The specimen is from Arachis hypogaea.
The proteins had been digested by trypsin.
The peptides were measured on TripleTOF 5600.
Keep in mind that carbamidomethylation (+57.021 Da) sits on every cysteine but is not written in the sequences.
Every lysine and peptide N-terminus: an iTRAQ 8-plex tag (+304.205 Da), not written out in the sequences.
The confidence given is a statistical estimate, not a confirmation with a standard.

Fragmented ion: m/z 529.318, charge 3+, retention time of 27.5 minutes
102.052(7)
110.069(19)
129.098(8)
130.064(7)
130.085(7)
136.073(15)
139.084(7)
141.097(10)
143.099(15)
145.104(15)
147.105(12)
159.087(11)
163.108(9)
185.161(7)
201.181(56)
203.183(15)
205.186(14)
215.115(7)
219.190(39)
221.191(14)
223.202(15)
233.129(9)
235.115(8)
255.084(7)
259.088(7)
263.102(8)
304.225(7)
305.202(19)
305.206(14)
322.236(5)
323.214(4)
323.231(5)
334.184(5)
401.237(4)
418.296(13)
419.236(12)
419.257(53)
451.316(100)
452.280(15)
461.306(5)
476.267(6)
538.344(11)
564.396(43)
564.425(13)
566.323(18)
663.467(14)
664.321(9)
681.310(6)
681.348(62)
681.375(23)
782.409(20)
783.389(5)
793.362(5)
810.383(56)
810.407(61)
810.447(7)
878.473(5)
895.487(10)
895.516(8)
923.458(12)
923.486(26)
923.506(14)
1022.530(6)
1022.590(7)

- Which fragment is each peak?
  451.316 (y1), 681.348 (b3), 810.383 (b4), 419.257 (b1), 564.396 (y2), 923.486 (b5), 566.323 (b2), 663.467 (y3), 664.321 (b3-NH3), 1022.530 (b6), 793.362 (b4-NH3)

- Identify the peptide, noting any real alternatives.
  NFDELVIK
Posterior probability: 99%

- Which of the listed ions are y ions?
  y1, y2 and y3.

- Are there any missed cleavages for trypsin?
  Missed cleavages: none.

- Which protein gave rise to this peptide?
  protein disulfide-isomerase (Ahy_B07g088217, A0A444YDZ8), residues 181 to 188; it is shared, with other genes numbering 1.